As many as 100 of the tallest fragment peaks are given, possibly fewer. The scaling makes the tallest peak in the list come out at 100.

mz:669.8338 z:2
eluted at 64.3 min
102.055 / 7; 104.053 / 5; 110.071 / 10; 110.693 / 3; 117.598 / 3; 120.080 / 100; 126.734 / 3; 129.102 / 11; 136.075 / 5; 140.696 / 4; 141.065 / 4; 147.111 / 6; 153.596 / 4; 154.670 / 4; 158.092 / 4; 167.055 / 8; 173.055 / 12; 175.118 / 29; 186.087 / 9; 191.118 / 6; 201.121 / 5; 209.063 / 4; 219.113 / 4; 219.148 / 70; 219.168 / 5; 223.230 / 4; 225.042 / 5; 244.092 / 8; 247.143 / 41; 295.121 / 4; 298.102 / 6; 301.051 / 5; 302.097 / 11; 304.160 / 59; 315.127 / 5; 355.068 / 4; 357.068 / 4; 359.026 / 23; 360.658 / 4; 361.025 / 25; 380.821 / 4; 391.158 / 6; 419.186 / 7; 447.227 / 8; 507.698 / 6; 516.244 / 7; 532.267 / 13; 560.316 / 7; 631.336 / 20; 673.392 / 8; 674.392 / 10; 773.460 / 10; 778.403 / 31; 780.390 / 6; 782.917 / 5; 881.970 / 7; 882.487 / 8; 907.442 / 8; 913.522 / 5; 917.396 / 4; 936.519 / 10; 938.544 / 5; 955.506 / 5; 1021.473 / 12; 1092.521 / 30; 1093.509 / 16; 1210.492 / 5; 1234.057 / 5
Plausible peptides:
- VFANEFVLDER (99%)
Modifications: none; Chemical formula: C61H91N15O19; Bonds covered: 9 of 10; Source protein: NAD kinase (ppnK, A0A0K2GC27); Position in protein: 112-122; Neutral mass: 1337.653 Da; Order not shown by the fragments: V1-F2
Fragment ions: {"102.055": "immonium E", "120.080": "immonium F", "158.092": "y1-NH3+", "175.118": "y1+", "186.087": "internal AN", "191.118": "internal FA-CO", "219.113": "internal FA", "219.148": "a2+", "244.092": "internal NE", "247.143": "b2+", "304.160": "y2+", "315.127": "internal ANE", "391.158": "internal NEF", "419.186": "y3+", "532.267": "y4+", "631.336": "y5+", "778.403": "y6+", "907.442": "y7+", "1021.473": "y8+", "1092.521": "y9+"}

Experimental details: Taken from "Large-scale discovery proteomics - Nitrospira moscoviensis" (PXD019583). Sample from Nitrospira moscoviensis. The enzyme used for digestion was trypsin. Tandem mass spectra were obtained on Q Exactive.